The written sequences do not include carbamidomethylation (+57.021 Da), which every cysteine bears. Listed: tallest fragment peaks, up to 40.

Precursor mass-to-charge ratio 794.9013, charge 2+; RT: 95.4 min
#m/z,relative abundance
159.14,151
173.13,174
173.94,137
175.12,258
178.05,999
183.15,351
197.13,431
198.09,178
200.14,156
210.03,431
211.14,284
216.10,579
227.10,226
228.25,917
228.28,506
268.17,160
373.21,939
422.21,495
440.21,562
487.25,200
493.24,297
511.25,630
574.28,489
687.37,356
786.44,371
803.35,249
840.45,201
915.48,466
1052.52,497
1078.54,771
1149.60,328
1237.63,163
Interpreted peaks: y3 +PEK (373.21); y4 +N (487.25); y5 +S (574.28); y6 +L (687.37); y7 +V (786.44); y8 +E (915.48); y9 +Y (1078.54); b4 (440.21); b5 +A (511.25); b7 +YE (803.35); b4-H2O (422.21); b5-H2O (493.24); a2 (197.13); int. SQ-H2O (198.09); int. SQ (216.10); int. PE (227.10)
Best candidate: [Gln->pyro-Glu]-QISQAYEVLSNPEK (99%)
Mods: cyclisation to pyroglutamate on the N-terminus
Molecular formula: C70H109N17O25
Theoretical neutral mass: 1587.7781 Da
Precursor error: +6.3 ppm
Explained intensity: 56%
Backbone bonds with an ion: 8 of 13

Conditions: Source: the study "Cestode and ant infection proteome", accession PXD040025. The sample was prepared from Temnothorax nylanderi. The protease used was trypsin. MS/MS on Q Exactive HF, fragmentation by HCD.